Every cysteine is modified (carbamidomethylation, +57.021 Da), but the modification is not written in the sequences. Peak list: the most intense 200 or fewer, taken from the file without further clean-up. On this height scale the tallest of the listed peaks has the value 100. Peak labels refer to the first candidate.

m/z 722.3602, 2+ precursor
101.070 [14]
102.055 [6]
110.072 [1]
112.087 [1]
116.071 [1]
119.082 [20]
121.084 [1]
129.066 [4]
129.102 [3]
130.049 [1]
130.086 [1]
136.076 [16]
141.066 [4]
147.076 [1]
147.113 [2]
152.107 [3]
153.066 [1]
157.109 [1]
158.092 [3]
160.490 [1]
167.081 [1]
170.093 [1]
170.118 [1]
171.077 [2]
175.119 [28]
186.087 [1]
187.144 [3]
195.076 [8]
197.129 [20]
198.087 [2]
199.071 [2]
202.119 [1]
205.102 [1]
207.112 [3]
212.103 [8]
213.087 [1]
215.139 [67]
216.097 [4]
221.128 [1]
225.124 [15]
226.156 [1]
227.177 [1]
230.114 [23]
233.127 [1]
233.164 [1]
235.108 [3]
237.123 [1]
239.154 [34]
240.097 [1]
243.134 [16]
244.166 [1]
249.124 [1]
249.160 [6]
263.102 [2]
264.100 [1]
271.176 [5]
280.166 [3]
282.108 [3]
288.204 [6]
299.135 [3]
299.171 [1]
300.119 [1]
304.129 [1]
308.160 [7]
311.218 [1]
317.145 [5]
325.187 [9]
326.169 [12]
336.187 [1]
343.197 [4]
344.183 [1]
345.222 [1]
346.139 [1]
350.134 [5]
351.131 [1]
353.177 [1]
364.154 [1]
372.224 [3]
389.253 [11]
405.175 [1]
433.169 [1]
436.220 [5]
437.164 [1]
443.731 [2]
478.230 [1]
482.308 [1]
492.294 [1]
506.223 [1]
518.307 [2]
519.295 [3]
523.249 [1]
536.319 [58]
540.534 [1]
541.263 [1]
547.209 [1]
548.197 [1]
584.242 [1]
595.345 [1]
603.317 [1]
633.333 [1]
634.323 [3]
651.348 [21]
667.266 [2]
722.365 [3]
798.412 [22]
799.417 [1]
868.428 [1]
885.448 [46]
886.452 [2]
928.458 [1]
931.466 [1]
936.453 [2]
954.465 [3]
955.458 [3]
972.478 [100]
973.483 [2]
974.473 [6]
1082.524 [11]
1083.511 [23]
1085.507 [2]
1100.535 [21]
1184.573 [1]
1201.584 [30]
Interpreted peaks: 175.119 y1+ +R | 288.204 y2+ +I | 389.253 y3+ +T | 536.319 y4+ +F | 651.348 y5+ +D | 798.412 y6+ +F | 885.448 y7+ +S | 972.478 y8+ +S | 1100.535 y9+ +Q | 1201.584 y10+ +T | 243.134 b2+ +EL | 344.183 b3+ +T | 157.109 y1-H2O+ | 158.092 y1-NH3+ | 271.176 y2-NH3+ | 372.224 y3-NH3+ | 518.307 y4-H2O+ | 519.295 y4-NH3+ | 633.333 y5-H2O+ | 634.323 y5-NH3+ | 868.428 y7-NH3+ | 954.465 y8-H2O+ | 955.458 y8-NH3+ | 478.230 y8-NH3++ | 1082.524 y9-H2O+ | 1083.511 y9-NH3+ | 225.124 b2-H2O+ | 326.169 b3-H2O+ | 541.263 b5-H2O+ | 102.055 a1+ | 215.139 a2+ | 722.365 prec++ | 198.087 int(QS-H2O) | 202.119 int(TQ-CO) | 207.112 int(SF-CO) | 212.103 int(TQ-H2O) | 216.097 int(QS) | 221.128 int(FT-CO) | 230.114 int(TQ) | 235.108 int(SF) | 249.124 int(FT) | 263.102 int(FD) | 299.135 int(TQS-H2O) | 317.145 int(TQS) | 325.187 int(LTQ-H2O) | 343.197 int(LTQ) | 350.134 int(SFD) | 437.164 int(SSFD) | 101.070 imm(Q) | 112.087 imm(R-NH3) | 799.417 y6+ iso1 | 886.452 y7+ iso1 | 973.483 y8+ iso1
Potential peptides:
* ELTQSSFDFTIR (confidence 99%)
PTMs: none
Elemental formula: C64H98N16O22
Precursor mass error: +1.2 ppm
Intensity explained: 76%
Protein match: Lipoprotein (FUT82_06000, A0A0B7GR82)
Residues: 176-187

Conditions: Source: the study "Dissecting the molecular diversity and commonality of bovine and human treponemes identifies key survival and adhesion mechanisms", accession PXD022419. Experimental condition: material: cell pellet. The proteins were cleaved with trypsin. Mass spectrometer used: Q Exactive.